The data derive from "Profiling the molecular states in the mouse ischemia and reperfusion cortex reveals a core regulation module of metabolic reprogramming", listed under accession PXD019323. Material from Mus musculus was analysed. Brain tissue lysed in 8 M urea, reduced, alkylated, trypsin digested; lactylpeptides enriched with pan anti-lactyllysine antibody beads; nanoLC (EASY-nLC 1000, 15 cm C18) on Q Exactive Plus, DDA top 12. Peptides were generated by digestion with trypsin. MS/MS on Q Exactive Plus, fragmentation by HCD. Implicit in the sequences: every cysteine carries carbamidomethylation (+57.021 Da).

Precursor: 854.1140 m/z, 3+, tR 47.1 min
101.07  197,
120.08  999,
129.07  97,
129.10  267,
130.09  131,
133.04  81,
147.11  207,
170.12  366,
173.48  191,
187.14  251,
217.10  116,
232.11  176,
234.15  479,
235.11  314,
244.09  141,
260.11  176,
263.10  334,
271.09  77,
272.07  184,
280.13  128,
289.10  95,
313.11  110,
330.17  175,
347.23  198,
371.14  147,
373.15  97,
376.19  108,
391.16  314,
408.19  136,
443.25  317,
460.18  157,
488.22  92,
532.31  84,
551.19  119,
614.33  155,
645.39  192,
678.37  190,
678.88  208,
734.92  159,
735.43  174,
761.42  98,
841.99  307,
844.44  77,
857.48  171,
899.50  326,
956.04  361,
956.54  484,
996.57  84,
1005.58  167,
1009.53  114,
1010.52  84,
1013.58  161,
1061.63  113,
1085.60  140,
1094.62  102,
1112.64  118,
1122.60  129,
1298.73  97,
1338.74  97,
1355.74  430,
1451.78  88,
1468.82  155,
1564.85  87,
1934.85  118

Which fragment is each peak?
| m/z | ion |
|---|---|
| 147.11 | y1 +K |
| 234.15 | y2 +S |
| 347.23 | y3 +L |
| 532.31 | y5 +GQ |
| 645.39 | y6 +L |
| 857.48 | y8 +PD |
| 1013.58 | y9 +R |
| 1112.64 | y10 +V |
| 1298.73 | y11 +W |
| 1355.74 | y12 +G |
| 678.37 | y12(2+) |
| 1468.82 | y13 +L |
| 734.92 | y13(2+) |
| 841.99 | y14(2+) +K(hib) |
| 899.50 | y15(2+) +D |
| 956.04 | y16(2+) +L |
| 1005.58 | y17(2+) +V |
| 1085.60 | y18(2+) +C |
| 263.10 | b2 +FD |
| 391.16 | b3 +Q |
| 551.19 | b4 +C |
| 129.10 | y1-H2O |
| 130.09 | y1-NH3 |
| 1338.74 | y12-NH3 |
| 996.57 | y17-H2O(2+) |
| 373.15 | b3-H2O |
| 235.11 | a2 |
| 232.11 | internal CV-CO |
| 244.09 | internal DQ |
| 260.11 | internal CV |
| 289.10 | internal QC |
| 330.17 | internal DK(hib) |
| 443.25 | internal LDK(hib) |
| 488.22 | internal CVLD |
| 101.07 | Imm-Q |
| 120.08 | Imm-F |
| 133.04 | Imm-C(cam) |
| 678.88 | y12(2+)+i |
| 735.43 | y13(2+)+i |
| 956.54 | y16(2+)+i |

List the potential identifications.
FDQCVLDK(hib)LGWVRPDLGQLSK (confidence 90%)

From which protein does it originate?
NADH dehydrogenase [ubiquinone] 1 alpha subcomplex subunit 8 (Ndufa8, Q9DCJ5), residues 107 to 127.